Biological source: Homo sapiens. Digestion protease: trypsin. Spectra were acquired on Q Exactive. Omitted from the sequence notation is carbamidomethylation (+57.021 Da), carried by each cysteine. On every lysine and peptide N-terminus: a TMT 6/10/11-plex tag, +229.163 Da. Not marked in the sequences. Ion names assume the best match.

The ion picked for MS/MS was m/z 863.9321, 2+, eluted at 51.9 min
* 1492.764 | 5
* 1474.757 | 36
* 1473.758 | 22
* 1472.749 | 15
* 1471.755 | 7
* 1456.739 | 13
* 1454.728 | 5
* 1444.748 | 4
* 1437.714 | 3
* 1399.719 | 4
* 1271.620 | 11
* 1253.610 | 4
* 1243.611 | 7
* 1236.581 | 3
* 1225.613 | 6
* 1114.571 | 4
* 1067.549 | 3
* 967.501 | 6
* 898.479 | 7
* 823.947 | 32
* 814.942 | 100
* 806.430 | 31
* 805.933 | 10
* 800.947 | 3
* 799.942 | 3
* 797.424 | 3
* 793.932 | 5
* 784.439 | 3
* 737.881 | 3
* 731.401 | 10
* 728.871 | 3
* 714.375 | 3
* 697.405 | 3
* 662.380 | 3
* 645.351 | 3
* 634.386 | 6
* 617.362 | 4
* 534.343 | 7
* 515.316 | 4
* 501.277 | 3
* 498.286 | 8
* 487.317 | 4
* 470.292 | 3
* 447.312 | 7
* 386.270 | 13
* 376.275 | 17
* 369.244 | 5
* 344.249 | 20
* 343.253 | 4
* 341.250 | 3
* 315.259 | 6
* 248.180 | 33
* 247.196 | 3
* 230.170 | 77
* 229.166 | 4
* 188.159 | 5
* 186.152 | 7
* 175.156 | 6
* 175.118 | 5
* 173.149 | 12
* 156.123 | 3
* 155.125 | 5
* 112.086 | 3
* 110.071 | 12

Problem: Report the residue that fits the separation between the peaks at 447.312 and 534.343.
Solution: Peak-to-peak difference 87.031; matches serine (S), residue mass 87.032.

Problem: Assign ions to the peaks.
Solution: 376.275 -> y1 +K, 447.312 -> y2 +A, 534.343 -> y3 +S, 697.405 -> y4 +Y, 784.439 -> y5 +S, 898.479 -> y7 +GG, 386.270 -> b1 +R, 515.316 -> b2 +E, 662.380 -> b3 +F, 967.501 -> y8-H3PO4, 1114.571 -> y9-H3PO4, 1243.611 -> y10-H3PO4, 498.286 -> b2-NH3, 645.351 -> b3-NH3, 731.401 -> b4-H3PO4, 1253.610 -> b10-H3PO4, 487.317 -> a2, 634.386 -> a3, 814.942 -> precursor-H3PO4 2+, 112.086 -> imm R-NH3, 230.170 -> whole tag

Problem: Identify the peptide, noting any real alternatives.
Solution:
1) REFS[Phospho]GGSYSAK 0.98

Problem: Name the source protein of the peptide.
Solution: Serine/threonine-protein kinase MRCK alpha (CDC42BPA, Q5VT25), residues 1648 to 1658.

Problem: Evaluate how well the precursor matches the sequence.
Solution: The calculated m/z comes out at 863.9319, for an error of +0.2 ppm.

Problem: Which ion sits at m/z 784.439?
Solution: m/z 784.439 represents y5, namely the last 5 residues (SYSAK), charge 1+.